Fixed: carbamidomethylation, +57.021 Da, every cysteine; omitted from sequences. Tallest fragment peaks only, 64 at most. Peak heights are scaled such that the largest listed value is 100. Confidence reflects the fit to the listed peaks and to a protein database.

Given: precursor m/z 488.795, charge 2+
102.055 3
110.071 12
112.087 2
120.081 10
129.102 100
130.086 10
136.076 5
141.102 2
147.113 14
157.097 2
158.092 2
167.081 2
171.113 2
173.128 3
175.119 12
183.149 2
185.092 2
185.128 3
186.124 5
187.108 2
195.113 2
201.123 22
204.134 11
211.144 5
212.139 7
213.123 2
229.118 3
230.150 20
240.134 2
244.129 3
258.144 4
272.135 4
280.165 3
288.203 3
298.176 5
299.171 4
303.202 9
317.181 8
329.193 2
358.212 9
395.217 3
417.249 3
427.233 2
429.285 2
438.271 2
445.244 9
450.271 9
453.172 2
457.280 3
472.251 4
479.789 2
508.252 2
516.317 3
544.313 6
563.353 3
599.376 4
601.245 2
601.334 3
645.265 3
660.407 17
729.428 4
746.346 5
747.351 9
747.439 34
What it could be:
1. TKSPLFVGK (secure)
Mods: none; Calculated monoisotopic mass: 975.5753 Da; Source protein: Alpha-1-antiproteinase (SERPINA1, P34955); Species: Bos taurus; Cleavage: one end was not made by the enzyme; Order not shown by the fragments: none
Peak assignments: 147.113 [y_1], 204.134 [y_2], 303.202 [y_3], 450.271 [y_4], 563.353 [y_5], 660.407 [y_6], 747.439 [y_7], 438.271 [y_8²⁺], 230.150 [b_2], 317.181 [b_3], 129.102 [y_1-H2O], 130.086 [y_1-NH3], 186.124 [y_2-H2O], 187.108 [y_2-NH3], 729.428 [y_7-H2O], 212.139 [b_2-H2O], 213.123 [b_2-NH3], 299.171 [b_3-H2O], 479.789 [precursor-H2O²⁺], 280.165 [int. SPL-H2O], 298.176 [int. SPL], 358.212 [int. PLF], 417.249 [int. LFVG], 445.244 [int. SPLF], 457.280 [int. PLFV], 120.081 [imm. F]

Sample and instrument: Organisms in this study: Homo sapiens and Mycobacterium tuberculosis H37Rv. Sample conditions: material: exhaled breath condensate; extract: total protein, trypsin digest. Proteins were subjected to digestion with trypsin. Source instrument: Q Exactive HF-X.